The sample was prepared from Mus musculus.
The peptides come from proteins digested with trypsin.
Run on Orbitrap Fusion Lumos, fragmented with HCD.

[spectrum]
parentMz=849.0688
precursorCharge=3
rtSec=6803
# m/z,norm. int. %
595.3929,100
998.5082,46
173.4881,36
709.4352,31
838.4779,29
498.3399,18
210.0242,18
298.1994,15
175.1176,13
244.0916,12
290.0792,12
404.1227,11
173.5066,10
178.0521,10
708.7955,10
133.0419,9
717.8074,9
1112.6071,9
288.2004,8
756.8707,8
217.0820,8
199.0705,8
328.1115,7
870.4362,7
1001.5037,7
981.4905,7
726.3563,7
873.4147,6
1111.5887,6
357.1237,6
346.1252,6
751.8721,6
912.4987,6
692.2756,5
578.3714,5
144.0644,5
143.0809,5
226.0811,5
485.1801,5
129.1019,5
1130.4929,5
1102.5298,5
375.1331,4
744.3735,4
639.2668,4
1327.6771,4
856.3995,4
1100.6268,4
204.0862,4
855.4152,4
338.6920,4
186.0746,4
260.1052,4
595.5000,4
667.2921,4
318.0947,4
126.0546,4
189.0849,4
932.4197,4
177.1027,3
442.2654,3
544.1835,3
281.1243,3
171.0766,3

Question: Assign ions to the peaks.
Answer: {"y1": 175.1176, "y2": 288.2004, "y4": 498.3399, "y5": 595.3929, "y5²⁺": 298.1994, "y6": 709.4352, "y7": 838.4779, "y8": 998.5082, "y9": 1111.5887, "y11": 1327.6771, "b2": 244.0916, "b3": 375.1331, "b6": 744.3735, "b7": 873.4147, "b12²⁺": 717.8074, "y5-NH3": 578.3714, "y8-NH3": 981.4905, "b2-H2O": 226.0811, "b3-H2O": 357.1237, "b4-H2O": 485.1801, "b6-H2O": 726.3563, "b12-H2O²⁺": 708.7955, "int. DT-CO": 189.0849, "int. DT-H2O": 199.0705, "int. DT": 217.0820, "int. MQ": 260.1052, "int. C[Carbamidomethyl]E": 290.0792, "int. EDT-H2O": 328.1115, "int. EDT": 346.1252, "int. C[Carbamidomethyl]EN": 404.1227, "immonium C(cam)": 133.0419}

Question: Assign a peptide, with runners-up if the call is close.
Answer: ENMQKLEDTEDTLC[Carbamidomethyl]ENPPLLR
How sure: 0.99

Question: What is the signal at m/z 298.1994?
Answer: The m/z 298.1994 peak is y5²⁺, meaning the last 5 residues (PPLLR), charge 2+.